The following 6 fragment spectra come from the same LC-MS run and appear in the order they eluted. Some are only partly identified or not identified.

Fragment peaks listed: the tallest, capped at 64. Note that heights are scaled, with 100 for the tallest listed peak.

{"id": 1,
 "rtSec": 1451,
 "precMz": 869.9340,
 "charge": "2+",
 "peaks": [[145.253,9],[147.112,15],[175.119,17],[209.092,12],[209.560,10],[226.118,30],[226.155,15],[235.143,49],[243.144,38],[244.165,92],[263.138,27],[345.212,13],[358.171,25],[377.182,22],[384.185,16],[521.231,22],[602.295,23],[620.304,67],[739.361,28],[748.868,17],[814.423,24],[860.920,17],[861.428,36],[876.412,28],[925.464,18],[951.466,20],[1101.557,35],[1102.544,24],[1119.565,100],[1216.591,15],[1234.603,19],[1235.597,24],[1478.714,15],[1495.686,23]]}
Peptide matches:
1. VYNKDPAHAFNHTPK (very strong, 99%)
Peak identities: {"147.112": "y(1)", "226.155": "y(2)-H2O", "235.143": "a(2)", "243.144": "int NK", "244.165": "y(2)", "263.138": "b(2)", "345.212": "y(3)", "358.171": "int NKD", "377.182": "b(3)", "521.231": "int YNKD", "602.295": "b(5)-H2O", "620.304": "b(5)", "739.361": "b(13)-H2O 2+", "814.423": "y(7)", "860.920": "p-H2O 2+", "861.428": "p-NH3 2+", "925.464": "b(8)", "951.466": "y(8)", "1101.557": "y(10)-H2O", "1102.544": "y(10)-NH3", "1119.565": "y(10)", "1216.591": "y(11)-H2O", "1234.603": "y(11)", "1235.597": "y(11) iso1", "1495.686": "b(13)"}

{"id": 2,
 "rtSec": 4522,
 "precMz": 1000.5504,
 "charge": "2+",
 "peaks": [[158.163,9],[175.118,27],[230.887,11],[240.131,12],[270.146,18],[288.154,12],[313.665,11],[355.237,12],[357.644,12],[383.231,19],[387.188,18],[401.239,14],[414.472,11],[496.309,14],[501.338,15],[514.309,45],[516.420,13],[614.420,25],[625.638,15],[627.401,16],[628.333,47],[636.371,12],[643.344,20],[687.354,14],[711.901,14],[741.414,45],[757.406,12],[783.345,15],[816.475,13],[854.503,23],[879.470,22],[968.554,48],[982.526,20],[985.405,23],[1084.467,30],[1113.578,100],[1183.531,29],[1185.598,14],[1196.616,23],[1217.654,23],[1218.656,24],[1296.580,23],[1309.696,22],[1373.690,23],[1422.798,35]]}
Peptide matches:
1. LSSLIILM(+15.99)PHHVEPLER (strong, 90%)
Peak identities: {"175.118": "y(1)", "270.146": "b(3)-H2O", "288.154": "b(3)", "383.231": "b(4)-H2O", "401.239": "b(4)", "496.309": "b(5)-H2O", "627.401": "b(6)", "643.344": "y(5)", "687.354": "y(11) 2+", "879.470": "y(7)", "968.554": "p-CH4SO 2+", "1113.578": "y(9)", "1196.616": "y(10)-CH4SO", "1309.696": "y(11)-CH4SO", "1373.690": "y(11)"}

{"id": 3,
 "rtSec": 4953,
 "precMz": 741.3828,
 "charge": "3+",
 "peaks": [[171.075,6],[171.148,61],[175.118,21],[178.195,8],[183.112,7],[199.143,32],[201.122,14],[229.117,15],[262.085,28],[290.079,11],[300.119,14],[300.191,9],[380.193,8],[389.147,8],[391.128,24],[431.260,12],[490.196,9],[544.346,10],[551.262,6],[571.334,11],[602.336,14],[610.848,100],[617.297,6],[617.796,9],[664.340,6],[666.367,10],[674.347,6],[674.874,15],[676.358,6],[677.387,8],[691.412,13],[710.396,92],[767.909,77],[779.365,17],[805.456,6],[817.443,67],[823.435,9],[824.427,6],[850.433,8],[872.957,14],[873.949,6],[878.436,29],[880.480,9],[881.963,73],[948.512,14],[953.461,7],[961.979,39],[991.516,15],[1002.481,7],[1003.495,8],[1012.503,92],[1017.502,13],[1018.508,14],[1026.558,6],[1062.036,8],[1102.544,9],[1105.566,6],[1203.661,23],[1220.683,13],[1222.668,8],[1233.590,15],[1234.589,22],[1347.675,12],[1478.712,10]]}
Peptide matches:
1. VVTC(+57.02)EVDAQPPELGRPLWR (very strong, 99%)
Peak identities: {"171.148": "a(2)", "175.118": "y(1)", "183.112": "int VT-H2O", "199.143": "b(2)", "201.122": "int VT", "262.085": "int TC(+57.02)", "290.079": "int C(+57.02)E", "300.191": "b(3)", "389.147": "int C(+57.02)EV", "391.128": "int TC(+57.02)E", "490.196": "int VTC(+57.02)E", "571.334": "y(4)", "602.336": "y(10)-NH3 2+", "610.848": "y(10) 2+", "666.367": "y(11)-NH3 2+", "674.874": "y(11) 2+", "710.396": "y(12) 2+", "767.909": "y(13) 2+", "817.443": "y(14) 2+", "872.957": "y(15)-H2O 2+", "881.963": "y(15) 2+", "953.461": "y(16)-NH3 2+", "961.979": "y(16) 2+", "1003.495": "y(17)-H2O 2+", "1012.503": "y(17) 2+", "1062.036": "y(18) 2+", "1203.661": "y(10)-NH3", "1220.683": "y(10)"}
Probably mixed in: LDETGNLMISEGHFASETIR (3+, m/z 740.69): b(2) 229.117, y(6) 676.358, y(7) 823.435, y(9) 1017.502, y(11) 1233.590

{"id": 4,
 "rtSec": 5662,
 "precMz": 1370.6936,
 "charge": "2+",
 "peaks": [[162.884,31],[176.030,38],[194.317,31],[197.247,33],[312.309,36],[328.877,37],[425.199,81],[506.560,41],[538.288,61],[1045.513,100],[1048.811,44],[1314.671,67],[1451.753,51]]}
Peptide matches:
1. (-17.03)-QAELLLPGAEFHHYVGGPTETHVVR (weak, 60%)
Peak identities: {"425.199": "b(4)", "538.288": "b(5)", "1045.513": "y(19) 2+", "1314.671": "y(12)", "1451.753": "y(13)"}

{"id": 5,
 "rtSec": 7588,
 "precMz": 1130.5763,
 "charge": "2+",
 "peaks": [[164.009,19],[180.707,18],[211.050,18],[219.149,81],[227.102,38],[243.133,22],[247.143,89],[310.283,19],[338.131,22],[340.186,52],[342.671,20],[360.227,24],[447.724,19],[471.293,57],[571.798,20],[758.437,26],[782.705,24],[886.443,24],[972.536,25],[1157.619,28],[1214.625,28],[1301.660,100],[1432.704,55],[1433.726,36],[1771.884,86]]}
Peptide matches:
1. FVLEPELMSGANDVSSLGPVAK (strong, 90%)
Peak identities: {"219.149": "a(2)", "227.102": "int EP", "243.133": "int LE", "247.143": "b(2)", "340.186": "int LEP", "360.227": "b(3)", "471.293": "y(5)", "758.437": "y(8)", "886.443": "y(18) 2+", "972.536": "y(10)", "1157.619": "y(12)", "1214.625": "y(13)", "1301.660": "y(14)", "1432.704": "y(15)", "1771.884": "y(18)"}

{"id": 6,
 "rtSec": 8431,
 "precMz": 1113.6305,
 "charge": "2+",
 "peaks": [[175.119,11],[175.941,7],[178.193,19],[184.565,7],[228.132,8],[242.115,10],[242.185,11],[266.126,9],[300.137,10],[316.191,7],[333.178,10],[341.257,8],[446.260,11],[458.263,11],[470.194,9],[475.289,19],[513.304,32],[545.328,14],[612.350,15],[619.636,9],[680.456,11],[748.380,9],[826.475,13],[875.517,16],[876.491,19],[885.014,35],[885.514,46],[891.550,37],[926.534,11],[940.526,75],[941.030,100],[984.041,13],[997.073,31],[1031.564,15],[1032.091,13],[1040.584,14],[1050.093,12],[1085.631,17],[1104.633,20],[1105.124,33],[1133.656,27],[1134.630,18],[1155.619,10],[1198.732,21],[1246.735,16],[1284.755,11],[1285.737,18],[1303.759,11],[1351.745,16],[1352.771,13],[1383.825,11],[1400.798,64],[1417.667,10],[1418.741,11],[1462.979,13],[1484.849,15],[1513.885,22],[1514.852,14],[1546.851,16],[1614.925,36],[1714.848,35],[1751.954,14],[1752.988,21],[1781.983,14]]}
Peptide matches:
1. (-17.03)-QGGLGPIRIPLLSDLTHQISK (very strong, 99%)
Peak identities: {"458.263": "y(4)-NH3", "475.289": "y(4)", "612.350": "y(5)", "826.475": "y(7)", "875.517": "b(9)", "876.491": "b(17) 2+", "940.526": "b(18) 2+", "941.030": "b(18) 2+ iso1", "997.073": "b(19) 2+", "1031.564": "b(20)-H2O 2+", "1040.584": "b(20) 2+", "1085.631": "b(11)", "1104.633": "p-H2O 2+", "1105.124": "p-NH3 2+", "1198.732": "b(12)", "1351.745": "y(12)", "1400.798": "b(14)", "1513.885": "b(15)", "1614.925": "b(16)", "1751.954": "b(17)"}

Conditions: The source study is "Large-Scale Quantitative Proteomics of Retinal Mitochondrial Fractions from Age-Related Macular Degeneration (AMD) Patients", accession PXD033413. Organism: Homo sapiens. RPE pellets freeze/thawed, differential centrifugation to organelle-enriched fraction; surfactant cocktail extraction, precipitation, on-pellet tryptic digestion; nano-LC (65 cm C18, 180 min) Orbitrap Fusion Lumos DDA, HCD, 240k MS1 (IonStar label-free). Experimental condition: material: retinal pigment epithelium, organelle-enriched fraction; clinical group: early AMD (Minnesota Grading System stage 2). Peptides were generated by digestion with trypsin. Recorded on Orbitrap Fusion Lumos.